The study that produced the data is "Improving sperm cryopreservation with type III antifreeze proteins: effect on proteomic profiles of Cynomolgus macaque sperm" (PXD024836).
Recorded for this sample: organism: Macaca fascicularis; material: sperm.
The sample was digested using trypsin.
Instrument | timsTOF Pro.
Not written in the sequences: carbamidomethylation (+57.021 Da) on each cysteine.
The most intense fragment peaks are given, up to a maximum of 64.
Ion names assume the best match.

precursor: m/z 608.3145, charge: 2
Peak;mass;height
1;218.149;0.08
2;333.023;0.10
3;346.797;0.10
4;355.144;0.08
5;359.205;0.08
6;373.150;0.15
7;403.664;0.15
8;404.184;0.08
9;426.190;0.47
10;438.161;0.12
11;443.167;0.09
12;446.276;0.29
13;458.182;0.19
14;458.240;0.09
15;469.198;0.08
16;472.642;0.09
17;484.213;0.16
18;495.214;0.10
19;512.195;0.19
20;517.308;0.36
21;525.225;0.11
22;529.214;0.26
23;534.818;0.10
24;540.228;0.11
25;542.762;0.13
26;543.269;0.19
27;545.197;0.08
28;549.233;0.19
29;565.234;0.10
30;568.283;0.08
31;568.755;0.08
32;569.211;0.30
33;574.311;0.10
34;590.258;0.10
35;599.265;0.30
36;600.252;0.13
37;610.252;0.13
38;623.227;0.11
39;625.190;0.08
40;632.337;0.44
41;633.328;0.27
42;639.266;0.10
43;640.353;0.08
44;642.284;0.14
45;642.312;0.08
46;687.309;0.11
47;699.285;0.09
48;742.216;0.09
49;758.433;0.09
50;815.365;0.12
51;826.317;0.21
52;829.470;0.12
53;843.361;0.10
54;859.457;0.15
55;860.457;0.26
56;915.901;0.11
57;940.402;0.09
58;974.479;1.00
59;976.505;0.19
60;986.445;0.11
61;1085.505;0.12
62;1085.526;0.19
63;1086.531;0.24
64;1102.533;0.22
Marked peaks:
  446.276 y3 +WLK
  517.308 y4 +A
  632.337 y5 +D
  859.457 y7 +NL
  974.479 y8 +D
  1102.533 y9 +Q
  1085.526 y9-NH3
  542.762 y9-H2O 2+
  543.269 y9-NH3 2+
  373.150 int. DAW
  458.182 int. DNLD
  1086.531 y9-NH3 isotope
Suggested sequence: IQDNLDAWLK
Confidence in the match: 99%
Formula: C55H86N14O17; Share of listed intensity explained: 34%; Precursor neutral mass: 1214.614 Da